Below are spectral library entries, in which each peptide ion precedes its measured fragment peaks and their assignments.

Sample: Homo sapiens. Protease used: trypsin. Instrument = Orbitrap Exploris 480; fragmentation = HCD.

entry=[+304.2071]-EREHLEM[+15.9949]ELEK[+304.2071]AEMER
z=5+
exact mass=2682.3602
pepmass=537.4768
    110.071 ... 68 immonium H
    115.087 ... 17
    120.081 ... 36
    136.076 ... 18
    158.093 ... 14 y1-NH3
    167.082 ... 10
    175.119 ... 77 y1
    197.128 ... 11
    226.119 ... 21
    230.170 ... 37
    233.180 ... 12
    276.826 ... 15
    305.215 ... 74 intact tag
    323.226 ... 18
    346.208 ... 13
    357.535 ... 12
    360.204 ... 13 b3++
    366.867 ... 32 b6+++
    388.288 ... 44
    394.546 ... 12
    403.241 ... 15
    406.262 ... 20 a1
    414.736 ... 31
    415.879 ... 30 b7+++
    428.229 ... 13
    428.733 ... 98 b4++
    434.257 ... 11 b1
    435.202 ... 31 y3
    451.320 ... 43
    471.278 ... 31
    472.270 ... 22
    485.276 ... 39 b5++
    505.330 ... 38
    534.295 ... 30 y6++
    535.800 ... 21
    549.797 ... 100 b6++
    562.351 ... 14 internal EK[+304.2071]
    564.245 ... 24 y4
    569.377 ... 10
    580.362 ... 28
    589.811 ... 16 y7-H2O++
    591.312 ... 25
    598.817 ... 56 y7++
    607.353 ... 10
    623.314 ... 39 b7++
    635.282 ... 33 y5
    641.839 ... 21
    645.426 ... 14
    655.361 ... 15 y8++
    655.833 ... 30
    673.420 ... 48
    673.838 ... 26
    687.836 ... 39 b8++
    691.395 ... 11
    805.470 ... 21
    912.461 ... 10
    913.443 ... 16
    914.437 ... 32
    916.449 ... 12
    917.446 ... 20
    919.456 ... 33
    920.454 ... 34
    1036.490 ... 13
    1041.508 ... 17
Assignment confidence: almost certain